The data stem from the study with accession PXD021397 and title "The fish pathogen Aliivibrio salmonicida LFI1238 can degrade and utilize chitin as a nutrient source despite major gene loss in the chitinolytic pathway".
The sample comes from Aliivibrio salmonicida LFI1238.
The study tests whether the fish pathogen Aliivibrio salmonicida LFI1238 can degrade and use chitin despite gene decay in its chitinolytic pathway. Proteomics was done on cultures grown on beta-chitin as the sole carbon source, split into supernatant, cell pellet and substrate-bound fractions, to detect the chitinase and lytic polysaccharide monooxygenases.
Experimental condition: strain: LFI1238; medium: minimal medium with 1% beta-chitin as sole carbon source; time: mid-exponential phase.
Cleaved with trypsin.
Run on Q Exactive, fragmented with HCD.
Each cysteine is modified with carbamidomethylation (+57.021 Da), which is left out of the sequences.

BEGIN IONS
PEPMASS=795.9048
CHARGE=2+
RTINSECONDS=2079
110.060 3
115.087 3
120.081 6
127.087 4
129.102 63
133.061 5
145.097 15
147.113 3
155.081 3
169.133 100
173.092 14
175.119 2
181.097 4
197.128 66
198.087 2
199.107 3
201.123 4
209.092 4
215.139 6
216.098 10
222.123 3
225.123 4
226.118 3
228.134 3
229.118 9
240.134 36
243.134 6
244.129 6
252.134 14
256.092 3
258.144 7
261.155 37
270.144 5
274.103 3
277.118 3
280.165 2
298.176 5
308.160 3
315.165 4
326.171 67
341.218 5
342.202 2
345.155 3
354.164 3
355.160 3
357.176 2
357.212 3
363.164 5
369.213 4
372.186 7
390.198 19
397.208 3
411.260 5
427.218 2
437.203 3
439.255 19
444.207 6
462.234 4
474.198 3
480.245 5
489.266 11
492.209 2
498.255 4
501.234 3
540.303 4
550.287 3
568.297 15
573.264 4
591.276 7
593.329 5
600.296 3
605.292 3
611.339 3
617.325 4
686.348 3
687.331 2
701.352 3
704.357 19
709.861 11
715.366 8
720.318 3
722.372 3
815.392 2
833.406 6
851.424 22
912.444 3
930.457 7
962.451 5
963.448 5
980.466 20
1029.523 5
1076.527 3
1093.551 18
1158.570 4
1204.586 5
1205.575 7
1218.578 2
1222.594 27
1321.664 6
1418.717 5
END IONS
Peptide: ATPVELEFSQVEKN
Match confidence: high
Runners-up: none
Monoisotopic mass: 1589.7937 Da; Error: +0.8 ppm; Intensity explained: 53%; Bond coverage: 12 of 13; From protein: Transcription termination/antitermination protein NusG (nusG, B6ENR8); Protein positions: 168-181; Measured neutral mass: 1589.795 Da; Order not fixed by the main ion series: A1-T2
Ions assigned:
120.08: F immonium
133.06: y(1)
145.10: a(2)
155.08: b(2)-18
173.09: b(2)
244.13: y(2)-17
252.13: b(3)-18
261.16: y(2)
270.14: b(3)
280.17: internal TPV-18
298.18: internal TPV
308.16: internal PVE-18
315.17: internal SQV
326.17: internal PVE
341.22: a(4)
342.20: internal VEL
345.16: internal FSQ-18
357.18: internal QVE
357.21: internal VEK
363.16: internal FSQ
369.21: b(4)
372.19: y(3)-18
390.20: y(3)
427.22: internal TPVE
439.26: internal PVEL
444.21: internal SQVE
462.23: internal FSQV
480.25: b(5)-18
489.27: y(4)
492.21: internal EFSQ
498.26: b(5)
568.30: internal PVELE
593.33: b(6)-18
600.30: y(5)-17
611.34: b(6)
617.33: y(5)
686.35: y(6)-18
687.33: y(6)-17
701.35: y(12)-17(2+)
704.36: y(6)
709.86: y(12)(2+)
715.37: internal PVELEF
722.37: b(7)-18
851.42: y(7)
962.45: y(8)-18
963.45: y(8)-17
980.47: y(8)
1076.53: y(9)-17
1093.55: y(9)
1204.59: y(10)-18
1205.58: y(10)-17
1222.59: y(10)
1321.66: y(11)
1418.72: y(12)